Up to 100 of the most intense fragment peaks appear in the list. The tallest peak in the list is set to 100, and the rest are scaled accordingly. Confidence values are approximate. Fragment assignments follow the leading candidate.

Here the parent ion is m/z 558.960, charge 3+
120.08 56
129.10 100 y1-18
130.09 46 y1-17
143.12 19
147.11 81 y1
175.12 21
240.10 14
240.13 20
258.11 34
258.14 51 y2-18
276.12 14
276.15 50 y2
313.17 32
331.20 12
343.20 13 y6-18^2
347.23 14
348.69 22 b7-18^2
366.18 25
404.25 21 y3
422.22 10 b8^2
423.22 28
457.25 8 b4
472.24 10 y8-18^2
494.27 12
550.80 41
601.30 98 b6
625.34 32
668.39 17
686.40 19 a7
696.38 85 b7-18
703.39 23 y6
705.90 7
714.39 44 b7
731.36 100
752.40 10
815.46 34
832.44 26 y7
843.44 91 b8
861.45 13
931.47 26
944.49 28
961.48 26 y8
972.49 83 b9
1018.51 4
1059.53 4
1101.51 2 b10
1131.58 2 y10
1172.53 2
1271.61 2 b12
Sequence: RAQTSGIEEEAVKEK
How sure: very strong
Other contenders: none
Calculated mass: 1673.8584 Da; Matched intensity: 60%; Bond coverage: 10 of 14; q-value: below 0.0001; Measured neutral mass: 1673.858 Da

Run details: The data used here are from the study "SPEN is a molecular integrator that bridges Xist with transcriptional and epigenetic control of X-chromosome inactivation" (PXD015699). The biological source of the sample is Mus musculus. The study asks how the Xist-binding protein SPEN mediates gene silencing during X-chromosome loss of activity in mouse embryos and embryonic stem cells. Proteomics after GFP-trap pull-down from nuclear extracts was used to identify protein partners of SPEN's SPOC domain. Recorded for this sample: material: nuclear extract; extract: GFP-trap immunoprecipitate. Proteins were proteolysed with trypsin. Mass spectrometer Q Exactive HF-X, fragmentation HCD.